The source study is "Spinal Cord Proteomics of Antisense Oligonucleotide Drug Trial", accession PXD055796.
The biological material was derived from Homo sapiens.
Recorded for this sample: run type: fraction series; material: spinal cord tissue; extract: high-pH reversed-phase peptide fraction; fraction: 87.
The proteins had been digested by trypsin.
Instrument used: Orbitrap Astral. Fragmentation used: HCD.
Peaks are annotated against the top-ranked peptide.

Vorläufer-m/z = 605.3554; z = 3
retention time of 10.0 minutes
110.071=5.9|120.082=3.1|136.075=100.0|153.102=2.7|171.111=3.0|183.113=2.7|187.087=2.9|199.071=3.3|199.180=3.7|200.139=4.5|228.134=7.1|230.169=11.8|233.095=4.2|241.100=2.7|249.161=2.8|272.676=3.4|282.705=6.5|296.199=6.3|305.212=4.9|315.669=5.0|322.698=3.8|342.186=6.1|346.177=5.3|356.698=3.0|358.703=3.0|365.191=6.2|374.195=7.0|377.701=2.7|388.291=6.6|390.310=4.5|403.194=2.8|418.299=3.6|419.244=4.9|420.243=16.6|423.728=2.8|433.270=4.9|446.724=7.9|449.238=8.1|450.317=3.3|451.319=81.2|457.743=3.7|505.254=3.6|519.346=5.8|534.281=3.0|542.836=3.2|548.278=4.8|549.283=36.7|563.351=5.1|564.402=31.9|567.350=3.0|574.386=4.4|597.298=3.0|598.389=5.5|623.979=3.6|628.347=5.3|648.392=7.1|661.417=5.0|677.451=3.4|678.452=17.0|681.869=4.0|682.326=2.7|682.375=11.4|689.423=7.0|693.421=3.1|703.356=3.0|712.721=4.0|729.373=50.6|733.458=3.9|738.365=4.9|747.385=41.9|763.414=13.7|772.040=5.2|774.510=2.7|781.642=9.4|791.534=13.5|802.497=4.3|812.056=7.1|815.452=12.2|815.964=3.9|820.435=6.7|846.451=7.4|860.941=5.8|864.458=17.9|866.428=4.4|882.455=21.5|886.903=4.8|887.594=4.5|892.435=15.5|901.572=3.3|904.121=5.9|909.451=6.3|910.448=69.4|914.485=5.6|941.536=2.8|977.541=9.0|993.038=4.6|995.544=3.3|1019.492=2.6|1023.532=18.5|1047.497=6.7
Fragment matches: 451.319 -> y1 +K[TMTpro]; 564.402 -> y2 +I; 282.705 -> y2²⁺; 678.452 -> y3 +N; 791.534 -> y4 +L; 420.243 -> b1 +[TMTpro]-D; 549.283 -> b2 +E; 747.385 -> b4 +PT; 910.448 -> b5 +Y; 1023.532 -> b6 +I; 661.417 -> y3-NH3; 774.510 -> y4-NH3; 887.594 -> y5-NH3; 729.373 -> b4-H2O; 892.435 -> b5-H2O; 882.455 -> a5; 200.139 -> LN-CO internal; 228.134 -> LN internal; 136.075 -> imm(Y); 305.212 -> tag ion
Peptide: [TMTpro]-DEPTYILNIK[TMTpro] - confident
Modifications: a TMTpro tag on the N-terminus and a TMTpro tag on K10
Elemental formula: C71[13C]14H138N14[15N]4O24
Intensity explained: 57%
Bond coverage: 8 of 9
Protein match: Apolipoprotein B-100 (APOB, P04114)
Location: 148-157
Observed mass: 1813.044 Da
Stretches of unproven order: P3-T4